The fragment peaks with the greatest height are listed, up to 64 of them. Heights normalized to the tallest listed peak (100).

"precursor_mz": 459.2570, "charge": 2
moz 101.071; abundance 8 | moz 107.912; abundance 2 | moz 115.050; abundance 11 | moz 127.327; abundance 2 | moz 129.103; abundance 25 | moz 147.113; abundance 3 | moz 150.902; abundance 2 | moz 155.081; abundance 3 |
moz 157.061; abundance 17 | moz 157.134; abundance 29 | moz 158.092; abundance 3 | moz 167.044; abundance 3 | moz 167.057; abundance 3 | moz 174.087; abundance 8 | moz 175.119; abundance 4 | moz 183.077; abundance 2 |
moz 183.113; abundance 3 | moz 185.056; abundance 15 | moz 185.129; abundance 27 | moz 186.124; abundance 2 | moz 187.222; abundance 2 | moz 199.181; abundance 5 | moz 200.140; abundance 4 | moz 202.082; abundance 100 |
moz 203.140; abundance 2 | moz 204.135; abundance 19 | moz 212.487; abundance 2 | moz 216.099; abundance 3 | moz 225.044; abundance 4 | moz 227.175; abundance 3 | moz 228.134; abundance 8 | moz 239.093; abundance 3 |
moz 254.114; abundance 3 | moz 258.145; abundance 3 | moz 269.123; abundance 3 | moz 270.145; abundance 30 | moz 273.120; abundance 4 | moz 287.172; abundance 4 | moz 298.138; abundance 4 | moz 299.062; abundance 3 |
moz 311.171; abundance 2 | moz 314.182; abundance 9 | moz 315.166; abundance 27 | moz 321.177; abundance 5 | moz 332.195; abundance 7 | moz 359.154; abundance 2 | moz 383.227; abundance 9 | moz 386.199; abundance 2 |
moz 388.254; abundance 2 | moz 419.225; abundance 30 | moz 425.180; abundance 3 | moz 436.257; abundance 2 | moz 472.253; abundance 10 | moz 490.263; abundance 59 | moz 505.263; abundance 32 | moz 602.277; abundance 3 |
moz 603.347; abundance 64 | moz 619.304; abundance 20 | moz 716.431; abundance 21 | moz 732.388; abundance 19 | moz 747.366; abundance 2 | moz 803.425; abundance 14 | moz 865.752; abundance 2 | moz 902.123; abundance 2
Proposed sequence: SNILASQGK
Assignment confidence: possible, 50%
Runners-up: SNLLASQGK (possible, 50%)
Interpreted peaks under the best match: imm. Q = 101.071; y1-H2O = 129.103; y1 = 147.113; int(LA-CO) = 157.134; a2 = 174.087; b2-NH3 = 185.056; int(LA) = 185.129; y2-H2O = 186.124; int(IL-CO) = 199.181; int(NI-CO) = 200.140; b2 = 202.082; y2 = 204.135; int(SQ) = 216.099; int(IL) = 227.175; int(NI) = 228.134; int(SQG) = 273.120; a3 = 287.172; b3-NH3 = 298.138; y3-H2O = 314.182; b3 = 315.166; y3 = 332.195; y4 = 419.225; y5-H2O = 472.253; y5 = 490.263; y6 = 603.347; y7 = 716.431

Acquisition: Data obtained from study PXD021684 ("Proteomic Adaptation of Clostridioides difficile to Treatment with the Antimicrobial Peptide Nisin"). The analysed material came from Clostridioides difficile 630. The study follows the proteome of Clostridioides difficile 630Δerm adapting to a sublethal dose of the antimicrobial peptide nisin. Cultures in three biological replicates were sampled before treatment and 90 and 180 min after nisin addition. Cytosolic and membrane-enriched fractions were analysed separately by gel-based LC-MS/MS. Conditions of this sample: strain: 630Δerm; genotype: wild type; material: cells; medium: brain heart infusion; treatment: none (control, before nisin); time: 0 min; extract: membrane fraction; method: Q Exactive, top10 DDA. Protease used: trypsin. Note that fragmentation was by HCD.